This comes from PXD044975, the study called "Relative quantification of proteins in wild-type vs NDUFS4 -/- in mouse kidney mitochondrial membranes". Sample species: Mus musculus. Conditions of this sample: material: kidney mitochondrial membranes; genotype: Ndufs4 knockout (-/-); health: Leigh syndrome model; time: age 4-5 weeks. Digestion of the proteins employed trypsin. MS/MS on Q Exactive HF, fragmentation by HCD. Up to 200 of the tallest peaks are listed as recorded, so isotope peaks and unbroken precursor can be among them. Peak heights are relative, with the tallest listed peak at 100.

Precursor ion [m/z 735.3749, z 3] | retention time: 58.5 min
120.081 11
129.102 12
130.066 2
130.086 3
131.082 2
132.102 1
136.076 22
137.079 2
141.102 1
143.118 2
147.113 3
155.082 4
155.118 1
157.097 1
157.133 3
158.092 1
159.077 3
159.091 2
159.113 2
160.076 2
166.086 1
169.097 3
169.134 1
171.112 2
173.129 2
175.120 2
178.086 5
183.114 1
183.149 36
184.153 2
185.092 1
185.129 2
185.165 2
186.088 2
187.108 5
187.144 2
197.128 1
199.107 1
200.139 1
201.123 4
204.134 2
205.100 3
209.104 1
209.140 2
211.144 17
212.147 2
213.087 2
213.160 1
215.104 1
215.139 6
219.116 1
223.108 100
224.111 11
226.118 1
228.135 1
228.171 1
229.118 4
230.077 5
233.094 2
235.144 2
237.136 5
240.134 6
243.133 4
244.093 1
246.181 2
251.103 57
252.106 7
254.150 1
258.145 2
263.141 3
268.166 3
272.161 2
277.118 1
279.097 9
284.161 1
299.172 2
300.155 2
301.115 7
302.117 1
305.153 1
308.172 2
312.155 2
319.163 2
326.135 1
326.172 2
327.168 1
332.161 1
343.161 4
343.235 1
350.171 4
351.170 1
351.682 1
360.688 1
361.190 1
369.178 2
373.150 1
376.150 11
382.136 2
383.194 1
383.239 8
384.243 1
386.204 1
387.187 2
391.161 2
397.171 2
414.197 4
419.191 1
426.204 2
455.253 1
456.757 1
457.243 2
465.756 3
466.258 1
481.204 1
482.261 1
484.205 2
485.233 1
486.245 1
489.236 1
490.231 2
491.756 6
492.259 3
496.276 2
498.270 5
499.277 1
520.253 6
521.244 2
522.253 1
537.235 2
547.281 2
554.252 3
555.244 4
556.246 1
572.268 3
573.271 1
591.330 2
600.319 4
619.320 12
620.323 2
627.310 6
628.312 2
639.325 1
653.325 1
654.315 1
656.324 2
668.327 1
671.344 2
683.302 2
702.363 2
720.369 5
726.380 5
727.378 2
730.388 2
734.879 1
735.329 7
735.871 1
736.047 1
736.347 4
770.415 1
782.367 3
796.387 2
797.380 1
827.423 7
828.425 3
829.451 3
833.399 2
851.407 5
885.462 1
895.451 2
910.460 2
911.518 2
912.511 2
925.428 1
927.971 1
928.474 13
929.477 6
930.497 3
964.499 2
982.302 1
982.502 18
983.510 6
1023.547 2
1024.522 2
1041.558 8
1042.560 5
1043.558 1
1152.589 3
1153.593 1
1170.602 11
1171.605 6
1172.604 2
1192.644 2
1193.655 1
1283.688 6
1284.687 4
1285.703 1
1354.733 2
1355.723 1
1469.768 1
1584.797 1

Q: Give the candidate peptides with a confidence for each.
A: SYVSALDNALELTTVEDHVK (0.99)

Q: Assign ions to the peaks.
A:
129.102 y1-H2O
130.086 y1-NH3
131.082 int SA-CO
136.076 Y immonium
137.079 Y immonium 13C
147.113 y1
157.133 int AL-CO
158.092 int NA-CO
159.077 int SA
159.113 int VS-CO
169.097 int VS-H2O
173.129 int TV-CO
183.114 int TV-H2O
185.129 int AL
186.088 int NA
187.108 int VS
187.144 int LT-CO
197.128 int LT-H2O
201.123 int TV
209.140 int HV-CO
215.139 int LT
223.108 a2
224.111 a2 13C
228.171 y2-H2O
229.118 int LD
230.077 int DN
233.094 b2-H2O
235.144 int YV-CO
237.136 int HV
240.134 int VSA-H2O
243.133 int LE
246.181 y2
251.103 b2
252.106 b2 13C
254.150 int SAL-H2O
258.145 int VSA
263.141 int YV
272.161 int SAL
299.172 int NAL
300.155 int ALD
301.115 int DNA
302.117 int DNA 13C
305.153 y5-H2O 2+
332.161 b3-H2O
343.161 int LDN
350.171 b3
382.136 int EDH
383.239 y3
384.243 y3 13C
387.187 int SALD
414.197 int ALDN
419.191 b4-H2O
481.204 int VEDH
490.231 b5-H2O
498.270 y4
499.277 y4 13C
627.310 y5
628.312 y5 13C
726.380 y6
727.378 y6 13C
827.423 y7
828.425 y7 13C
910.460 y8-H2O
927.971 y17 2+
928.474 y8
929.477 y8 13C
1023.547 y9-H2O
1041.558 y9
1042.560 y9 13C
1043.558 y9 13C2
1152.589 y10-H2O
1153.593 y10-H2O 13C
1170.602 y10
1171.605 y10 13C
1172.604 y10 13C2
1283.688 y11
1284.687 y11 13C
1354.733 y12

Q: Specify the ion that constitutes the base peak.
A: m/z 223.108 is labelled a2, which refers to the first 2 residues (SY), charge 1+, minus CO.

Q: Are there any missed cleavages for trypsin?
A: Missed sites: 0.

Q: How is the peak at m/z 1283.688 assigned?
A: The annotation at m/z 1283.688 is y11, which stands for the last 11 residues (LELTTVEDHVK), charge 1+.

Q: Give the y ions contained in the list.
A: y1, y2, y3, y4, y5, y6, y7, y8, y9, y10, y11, y12 and y17.